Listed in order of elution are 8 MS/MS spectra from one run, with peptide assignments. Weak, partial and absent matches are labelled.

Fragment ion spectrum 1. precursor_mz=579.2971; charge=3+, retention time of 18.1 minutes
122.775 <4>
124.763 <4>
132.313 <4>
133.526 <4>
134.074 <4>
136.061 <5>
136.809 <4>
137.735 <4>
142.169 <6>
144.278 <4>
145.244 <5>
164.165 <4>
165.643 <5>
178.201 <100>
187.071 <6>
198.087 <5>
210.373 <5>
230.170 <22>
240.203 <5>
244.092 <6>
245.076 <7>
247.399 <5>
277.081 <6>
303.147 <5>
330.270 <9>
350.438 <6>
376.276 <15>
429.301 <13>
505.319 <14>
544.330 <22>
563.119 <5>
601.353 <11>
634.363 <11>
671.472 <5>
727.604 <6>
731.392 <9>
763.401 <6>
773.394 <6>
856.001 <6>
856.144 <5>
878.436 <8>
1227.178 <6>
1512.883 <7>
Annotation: 230.170 -> intact tag, 244.092 -> int. ADG, 330.270 -> a(1), 376.276 -> y(1), 429.301 -> b(2), 505.319 -> y(2), 544.330 -> b(3), 601.353 -> b(4), 634.363 -> y(3), 763.401 -> y(4), 878.436 -> y(5)
Proposed peptide: K[+229.1629]ADGEQDEEEK[+229.1629] (probable, 95%)
Formula: C66[13C]8H120N16[15N]2O29 | Mass error: +1.0 ppm | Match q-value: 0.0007 | Protein match: Cell division cycle and apoptosis regulator protein 1 (Ccar1, Q8CH18) | Neutral mass: 1734.869 Da

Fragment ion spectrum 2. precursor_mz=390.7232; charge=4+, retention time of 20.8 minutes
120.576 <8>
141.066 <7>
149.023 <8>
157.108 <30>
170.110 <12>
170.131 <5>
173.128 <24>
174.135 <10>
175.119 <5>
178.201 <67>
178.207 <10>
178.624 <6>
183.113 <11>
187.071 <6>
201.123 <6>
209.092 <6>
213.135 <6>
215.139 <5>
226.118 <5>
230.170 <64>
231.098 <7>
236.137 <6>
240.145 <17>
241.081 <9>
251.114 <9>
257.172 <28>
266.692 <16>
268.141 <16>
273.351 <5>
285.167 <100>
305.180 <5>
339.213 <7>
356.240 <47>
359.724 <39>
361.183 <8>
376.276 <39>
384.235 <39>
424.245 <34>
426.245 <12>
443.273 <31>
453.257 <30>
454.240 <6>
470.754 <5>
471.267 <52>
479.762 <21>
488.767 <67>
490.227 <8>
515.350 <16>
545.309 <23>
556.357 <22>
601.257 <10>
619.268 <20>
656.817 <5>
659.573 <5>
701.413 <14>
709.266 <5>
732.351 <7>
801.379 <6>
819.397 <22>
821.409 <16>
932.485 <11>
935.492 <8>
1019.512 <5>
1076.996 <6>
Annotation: 173.128 -> int. SI-CO, 183.113 -> int. SI-H2O, 187.071 -> int. EG, 201.123 -> int. SI, 230.170 -> intact tag, 236.137 -> b(4)(2+), 257.172 -> a(2), 266.692 -> y(2)(2+), 268.141 -> b(2)-NH3, 285.167 -> b(2), 356.240 -> a(3), 359.724 -> y(4)(2+), 376.276 -> y(1), 384.235 -> b(3), 424.245 -> y(5)(2+), 443.273 -> a(4), 453.257 -> b(4)-H2O, 454.240 -> b(4)-NH3, 471.267 -> b(4), 479.762 -> y(6)-H2O(2+), 488.767 -> y(6)(2+), 515.350 -> y(2)-NH3, 545.309 -> y(7)(2+), 701.413 -> y(4)-NH3
Proposed peptide: RQVSIEEGERK[+229.1629] (secure, 99%)
Formula: C62[13C]4H115N20[15N]O22 | Mass error: +0.4 ppm | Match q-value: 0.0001 | Protein match: Ras-related protein Rab-6A (Rab6a, P35279) | Neutral mass: 1558.864 Da

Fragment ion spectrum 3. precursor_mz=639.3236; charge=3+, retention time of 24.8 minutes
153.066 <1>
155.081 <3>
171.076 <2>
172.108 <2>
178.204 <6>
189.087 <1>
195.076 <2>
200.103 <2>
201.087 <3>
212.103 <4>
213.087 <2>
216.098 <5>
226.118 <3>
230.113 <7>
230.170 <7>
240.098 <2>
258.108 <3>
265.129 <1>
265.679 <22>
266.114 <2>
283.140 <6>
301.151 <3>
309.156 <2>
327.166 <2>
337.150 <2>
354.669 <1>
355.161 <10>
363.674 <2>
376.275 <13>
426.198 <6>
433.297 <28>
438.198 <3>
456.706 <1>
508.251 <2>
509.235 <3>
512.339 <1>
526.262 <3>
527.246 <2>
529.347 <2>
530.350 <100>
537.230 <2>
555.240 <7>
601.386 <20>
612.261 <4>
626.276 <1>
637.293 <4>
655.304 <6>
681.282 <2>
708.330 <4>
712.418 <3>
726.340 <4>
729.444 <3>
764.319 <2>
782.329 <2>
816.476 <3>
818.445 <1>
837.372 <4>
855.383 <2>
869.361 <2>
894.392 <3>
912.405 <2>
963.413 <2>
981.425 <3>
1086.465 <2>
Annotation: 155.081 -> int. PG, 171.076 -> int. ST-H2O, 172.108 -> int. QA-CO, 189.087 -> int. ST, 200.103 -> int. QA, 201.087 -> int. AE, 212.103 -> b(2)-H2O, 213.087 -> b(2)-NH3, 216.098 -> int. SQ, 226.118 -> int. APG, 230.113 -> b(2), 230.170 -> intact tag, 240.098 -> int. GAE-H2O, 258.108 -> int. GAE, 265.679 -> y(3)(2+), 283.140 -> b(3)-H2O, 301.151 -> b(3), 327.166 -> int. TAPG, 355.161 -> int. PGAE, 376.275 -> y(1), 426.198 -> int. PGAEA, 433.297 -> y(2), 438.198 -> b(5)-NH3, 508.251 -> b(6)-H2O, 509.235 -> b(6)-NH3, 512.339 -> y(3)-H2O, 526.262 -> b(6), 530.350 -> y(3), 555.240 -> int. PGAEAE, 601.386 -> y(4), 637.293 -> b(7)-H2O, 655.304 -> b(7), 708.330 -> b(8)-H2O, 712.418 -> y(5)-NH3, 726.340 -> b(8), 729.444 -> y(5), 816.476 -> y(6), 837.372 -> b(9)-H2O, 855.383 -> b(9), 894.392 -> b(10)-H2O, 912.405 -> b(10), 981.425 -> b(11)-H2O
Proposed peptide: QTAPGAEAEGSTSQAPGK[+229.1629] (secure, 99%)
Formula: C76[13C]4H131N22[15N]O31 | Mass error: +0.2 ppm | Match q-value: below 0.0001 | Protein match: Alpha-taxilin (Txlna, Q6PAM1) | Neutral mass: 1914.949 Da

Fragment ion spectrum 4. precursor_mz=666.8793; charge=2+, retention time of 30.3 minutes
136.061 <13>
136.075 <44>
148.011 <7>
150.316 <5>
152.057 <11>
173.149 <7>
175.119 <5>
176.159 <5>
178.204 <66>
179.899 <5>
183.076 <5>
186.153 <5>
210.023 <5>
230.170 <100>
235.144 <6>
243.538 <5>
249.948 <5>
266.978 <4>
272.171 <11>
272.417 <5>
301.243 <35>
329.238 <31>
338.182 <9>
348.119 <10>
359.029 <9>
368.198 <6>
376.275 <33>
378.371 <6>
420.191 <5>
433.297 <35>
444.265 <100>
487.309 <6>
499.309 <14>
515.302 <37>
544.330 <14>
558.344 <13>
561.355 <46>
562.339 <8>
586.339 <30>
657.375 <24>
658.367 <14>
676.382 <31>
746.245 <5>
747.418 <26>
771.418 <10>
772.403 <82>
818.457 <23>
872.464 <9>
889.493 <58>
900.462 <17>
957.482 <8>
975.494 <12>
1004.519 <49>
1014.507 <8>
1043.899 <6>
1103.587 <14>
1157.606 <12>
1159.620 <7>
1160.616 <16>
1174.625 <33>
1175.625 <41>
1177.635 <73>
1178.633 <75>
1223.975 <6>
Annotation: 230.170 -> intact tag, 301.243 -> a(1), 329.238 -> b(1), 376.275 -> y(1), 433.297 -> y(2), 444.265 -> b(2), 487.309 -> a(3), 515.302 -> b(3), 544.330 -> y(3)-NH3, 558.344 -> a(4), 561.355 -> y(3), 586.339 -> b(4), 657.375 -> b(5), 658.367 -> prec-NH3(2+), 676.382 -> y(4), 747.418 -> y(5), 772.403 -> b(6), 818.457 -> y(6), 872.464 -> y(7)-NH3, 889.493 -> y(7), 900.462 -> b(7), 957.482 -> b(8), 1004.519 -> y(8)
Proposed peptide: [+229.1629]-VDAAAN[+0.9840]QGK[+229.1629] (secure, 98%)
Formula: C51[13C]8H99N13[15N]2O19 | Mass error: -0.8 ppm | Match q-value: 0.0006 | Protein match: Ribosome-binding protein 1 (Rrbp1, Q99PL5) | Neutral mass: 1331.744 Da

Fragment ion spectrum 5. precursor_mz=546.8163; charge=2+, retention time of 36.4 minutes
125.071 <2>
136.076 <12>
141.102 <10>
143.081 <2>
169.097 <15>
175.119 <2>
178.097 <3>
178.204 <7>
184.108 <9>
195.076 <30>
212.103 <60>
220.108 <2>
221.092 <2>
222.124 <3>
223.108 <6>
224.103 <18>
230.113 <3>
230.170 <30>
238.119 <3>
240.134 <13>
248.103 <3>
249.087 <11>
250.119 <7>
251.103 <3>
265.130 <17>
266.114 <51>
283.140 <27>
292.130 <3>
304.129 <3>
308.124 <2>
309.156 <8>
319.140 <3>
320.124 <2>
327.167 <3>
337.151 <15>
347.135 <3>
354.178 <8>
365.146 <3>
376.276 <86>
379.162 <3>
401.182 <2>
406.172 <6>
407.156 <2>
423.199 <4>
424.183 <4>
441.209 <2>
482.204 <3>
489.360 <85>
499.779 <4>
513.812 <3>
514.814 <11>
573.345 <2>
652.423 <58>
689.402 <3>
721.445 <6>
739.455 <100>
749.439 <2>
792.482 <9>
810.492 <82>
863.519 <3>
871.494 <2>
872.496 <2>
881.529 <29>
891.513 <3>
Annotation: 136.076 -> immonium Y, 141.102 -> int. PA-CO, 143.081 -> int. AA, 169.097 -> int. PA, 184.108 -> a(2), 195.076 -> b(2)-NH3, 212.103 -> b(2), 223.108 -> int. SY-CO, 230.113 -> int. AAS, 230.170 -> intact tag, 240.134 -> int. PAA, 251.103 -> int. SY, 265.130 -> b(3)-H2O, 266.114 -> b(3)-NH3, 283.140 -> b(3), 327.167 -> int. PAAS, 337.151 -> b(4)-NH3, 354.178 -> b(4), 376.276 -> y(1), 423.199 -> b(5)-H2O, 424.183 -> b(5)-NH3, 441.209 -> b(5), 489.360 -> y(2), 652.423 -> y(3), 721.445 -> y(4)-H2O, 739.455 -> y(4), 792.482 -> y(5)-H2O, 810.492 -> y(5), 863.519 -> y(6)-H2O, 881.529 -> y(6)
Proposed peptide: NPAASYLK[+229.1629] (secure, 99%)
Formula: C47[13C]4H82N11[15N]O14 | Mass error: +0.2 ppm | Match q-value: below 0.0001 | Protein match: Cordon-bleu protein-like 1 (Cobll1, Q3UMF0) | Neutral mass: 1091.618 Da

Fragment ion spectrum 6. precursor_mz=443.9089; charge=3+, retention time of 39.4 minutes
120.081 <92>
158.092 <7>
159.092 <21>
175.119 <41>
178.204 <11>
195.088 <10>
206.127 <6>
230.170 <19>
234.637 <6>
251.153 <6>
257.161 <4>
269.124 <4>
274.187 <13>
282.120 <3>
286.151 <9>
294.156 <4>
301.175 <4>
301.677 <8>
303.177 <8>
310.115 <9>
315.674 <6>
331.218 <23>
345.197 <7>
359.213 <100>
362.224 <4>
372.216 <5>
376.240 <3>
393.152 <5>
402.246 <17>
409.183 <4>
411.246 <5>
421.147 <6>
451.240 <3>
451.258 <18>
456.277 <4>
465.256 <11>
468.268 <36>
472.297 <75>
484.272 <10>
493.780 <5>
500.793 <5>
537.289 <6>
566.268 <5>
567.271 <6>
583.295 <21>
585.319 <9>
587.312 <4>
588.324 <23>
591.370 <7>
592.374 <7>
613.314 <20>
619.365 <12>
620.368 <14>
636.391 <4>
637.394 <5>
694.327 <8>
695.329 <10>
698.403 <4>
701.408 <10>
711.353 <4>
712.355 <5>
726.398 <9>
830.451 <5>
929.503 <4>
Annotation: 120.081 -> immonium F, 158.092 -> y(1)-NH3, 175.119 -> y(1), 195.088 -> int. GH, 206.127 -> y(3)(2+), 230.170 -> intact tag, 234.637 -> y(4)(2+), 257.161 -> y(2)-NH3, 274.187 -> y(2), 294.156 -> int. GHV, 310.115 -> int. N[+0.9840]GH, 331.218 -> a(1), 359.213 -> b(1), 409.183 -> int. N[+0.9840]GHV, 411.246 -> y(3), 451.240 -> y(4)-NH3, 468.268 -> y(4), 472.297 -> b(2), 566.268 -> y(5)-NH3, 583.295 -> y(5), 591.370 -> a(3), 619.365 -> b(3), 694.327 -> y(6)-NH3, 711.353 -> y(6)
Proposed peptide: [+229.1629]-EIFQN[+0.9840]GHVR (secure, 99%)
Formula: C56[13C]4H93N16[15N]O17 | Mass error: +0.7 ppm | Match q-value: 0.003 | Protein match: Tryptophan 2,3-dioxygenase (Tdo2, P48776) | Neutral mass: 1328.705 Da

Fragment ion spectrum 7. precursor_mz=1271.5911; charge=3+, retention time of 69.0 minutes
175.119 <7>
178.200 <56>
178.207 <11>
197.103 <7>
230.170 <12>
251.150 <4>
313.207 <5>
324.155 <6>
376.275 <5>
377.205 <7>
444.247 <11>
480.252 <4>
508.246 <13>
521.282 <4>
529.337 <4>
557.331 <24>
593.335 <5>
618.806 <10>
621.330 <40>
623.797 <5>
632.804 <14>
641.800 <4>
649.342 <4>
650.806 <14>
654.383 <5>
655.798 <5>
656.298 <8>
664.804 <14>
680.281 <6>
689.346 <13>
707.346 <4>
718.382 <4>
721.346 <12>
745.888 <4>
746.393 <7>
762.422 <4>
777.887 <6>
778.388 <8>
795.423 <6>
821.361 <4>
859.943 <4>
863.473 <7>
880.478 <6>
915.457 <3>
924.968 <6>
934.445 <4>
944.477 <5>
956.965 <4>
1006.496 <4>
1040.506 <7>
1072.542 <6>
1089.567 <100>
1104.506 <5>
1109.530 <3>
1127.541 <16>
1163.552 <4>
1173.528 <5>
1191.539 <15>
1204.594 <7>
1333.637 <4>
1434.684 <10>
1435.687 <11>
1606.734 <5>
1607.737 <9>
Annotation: 175.119 -> y(1), 230.170 -> intact tag, 251.150 -> int. HL, 324.155 -> int. PPE, 377.205 -> b(1), 444.247 -> b(2)-CH4SO, 480.252 -> a(2), 508.246 -> b(2), 521.282 -> y(4), 557.331 -> b(3)-CH4SO, 593.335 -> a(3), 621.330 -> b(3), 649.342 -> y(5), 654.383 -> b(4)-CH4SO, 655.798 -> b(9)-H2O(2+), 656.298 -> b(9)-H2O(2+) iso1, 664.804 -> b(9)(2+), 718.382 -> b(4), 721.346 -> b(10)(2+), 762.422 -> y(6), 777.887 -> b(11)(2+), 778.388 -> b(11)(2+) iso1, 863.473 -> y(7), 880.478 -> b(6)-CH4SO, 944.477 -> b(6), 1040.506 -> b(7)-CH4SO, 1072.542 -> y(9)-NH3, 1089.567 -> y(9), 1104.506 -> b(7), 1127.541 -> b(8)-CH4SO, 1163.552 -> a(8), 1173.528 -> b(8)-H2O, 1191.539 -> b(8), 1204.594 -> y(10), 1333.637 -> y(11), 1434.684 -> y(12), 1435.687 -> y(12) iso1, 1606.734 -> y(14), 1607.737 -> y(14) iso1
Proposed peptide: [+229.1629]-M[+15.9949]MLPPEC[+57.0215]SHLLVEEYMGDTEDPETLQAQFR picked at isotope +1 (secure, 98%)
Formula: C161[13C]4H256N39[15N]O55S4 | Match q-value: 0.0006 | Protein match: Pyrethroid hydrolase Ces2a (Ces2a, Q8QZR3) | Neutral mass: 3811.751 Da (M+1 peak)

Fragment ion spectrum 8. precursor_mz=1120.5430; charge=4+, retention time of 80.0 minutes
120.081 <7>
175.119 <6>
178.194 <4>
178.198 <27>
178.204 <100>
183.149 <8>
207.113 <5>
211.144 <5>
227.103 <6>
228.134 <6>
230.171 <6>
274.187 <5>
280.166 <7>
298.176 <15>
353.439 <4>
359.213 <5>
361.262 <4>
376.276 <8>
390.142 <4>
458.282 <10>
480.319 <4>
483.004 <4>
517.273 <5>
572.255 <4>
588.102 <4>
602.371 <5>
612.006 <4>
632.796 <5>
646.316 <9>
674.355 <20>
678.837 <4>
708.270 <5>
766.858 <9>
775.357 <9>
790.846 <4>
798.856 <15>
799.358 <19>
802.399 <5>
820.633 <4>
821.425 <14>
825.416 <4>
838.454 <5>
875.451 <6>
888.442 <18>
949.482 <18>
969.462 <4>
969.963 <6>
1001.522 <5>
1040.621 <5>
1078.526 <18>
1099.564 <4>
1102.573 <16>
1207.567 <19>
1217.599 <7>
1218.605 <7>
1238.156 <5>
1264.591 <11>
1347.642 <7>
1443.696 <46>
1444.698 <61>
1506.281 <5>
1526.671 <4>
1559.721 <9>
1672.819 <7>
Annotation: 120.081 -> immonium F, 175.119 -> y(1), 230.171 -> intact tag, 274.187 -> y(2), 280.166 -> int. PLS-H2O, 298.176 -> int. PLS, 359.213 -> b(1), 390.142 -> int. GM[+15.9949]NA, 458.282 -> b(2), 517.273 -> y(4), 646.316 -> y(5), 674.355 -> b(4), 775.357 -> y(6), 821.425 -> b(5), 888.442 -> y(7), 949.482 -> b(6), 1001.522 -> y(8), 1078.526 -> b(7), 1102.573 -> y(9), 1207.567 -> b(8), 1217.599 -> y(10), 1218.605 -> y(10) iso1, 1264.591 -> b(9), 1443.696 -> y(12), 1444.698 -> y(12) iso1
Proposed peptide: [+229.1629]-EVSEFQEEGM[+15.9949]NAIN[+0.9840]LPLSPISFELDPEDTLLEENEVR (favoured, 65%); or [+229.1629]-EVSEFQEEGM[+15.9949]N[+0.9840]AINLPLSPISFELDPEDTLLEENEVR (outside chance, 25%)
Protein match: Alpha-parvin (Parva, Q9EPC1) | Neutral mass: 4478.143 Da

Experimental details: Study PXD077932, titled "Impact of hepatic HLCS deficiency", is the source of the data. Organism of origin: Mus musculus. The sample: run type: fraction series; material: liver; genotype: Hlcs floxed; time: 24 h fasted; tmt mix: eGFP-injected control and iCre-injected Hlcs liver knockout; fraction: 17. The protein sample was treated with trypsin for digestion. Fragmentation: HCD; instrument: Orbitrap Fusion Lumos.